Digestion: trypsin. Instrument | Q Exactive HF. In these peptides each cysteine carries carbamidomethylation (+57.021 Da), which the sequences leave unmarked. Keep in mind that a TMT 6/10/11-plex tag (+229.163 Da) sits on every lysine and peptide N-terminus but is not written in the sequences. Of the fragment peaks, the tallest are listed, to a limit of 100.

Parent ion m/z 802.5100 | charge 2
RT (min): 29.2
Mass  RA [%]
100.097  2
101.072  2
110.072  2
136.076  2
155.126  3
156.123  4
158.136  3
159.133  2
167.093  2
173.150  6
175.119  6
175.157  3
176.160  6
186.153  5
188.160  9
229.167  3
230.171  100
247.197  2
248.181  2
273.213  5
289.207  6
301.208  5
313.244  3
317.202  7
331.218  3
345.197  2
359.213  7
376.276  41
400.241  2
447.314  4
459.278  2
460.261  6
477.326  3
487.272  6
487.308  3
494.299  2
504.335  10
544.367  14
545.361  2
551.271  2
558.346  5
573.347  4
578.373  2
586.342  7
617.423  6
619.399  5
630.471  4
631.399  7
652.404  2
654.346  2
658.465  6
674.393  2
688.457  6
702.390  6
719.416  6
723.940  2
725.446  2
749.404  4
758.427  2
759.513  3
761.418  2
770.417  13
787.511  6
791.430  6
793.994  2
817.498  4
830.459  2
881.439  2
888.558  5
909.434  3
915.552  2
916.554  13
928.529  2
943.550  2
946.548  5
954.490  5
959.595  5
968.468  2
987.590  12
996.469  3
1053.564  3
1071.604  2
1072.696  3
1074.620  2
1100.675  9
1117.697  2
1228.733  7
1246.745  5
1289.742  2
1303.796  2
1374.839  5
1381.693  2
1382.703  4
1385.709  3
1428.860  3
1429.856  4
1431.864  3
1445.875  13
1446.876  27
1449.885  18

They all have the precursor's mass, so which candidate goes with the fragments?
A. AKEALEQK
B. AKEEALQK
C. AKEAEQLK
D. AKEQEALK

B - AKEEALQK.

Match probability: 0.99
Matched peaks:
101.072 → imm Q
230.171 → cleaved tag
273.213 → a1
301.208 → b1
376.276 → y1
487.308 → y2-NH3
494.299 → b5 2+
504.335 → y2
617.423 → y3
630.471 → a2
652.404 → y7 2+
658.465 → b2
688.457 → y4
759.513 → a3
787.511 → b3
793.994 → p-NH3 2+
817.498 → y5
888.558 → a4
916.554 → b4
928.529 → y6-H2O
946.548 → y6
959.595 → a5
987.590 → b5
1100.675 → b6
1228.733 → b7
1303.796 → y7
Another precursor seems to contribute: SM[+15.9949]SVYCSPAK (2+), giving y2 447.314, y3 544.367, b3 551.271, y4 631.399, y5 791.430, y6 954.490, y7 1053.564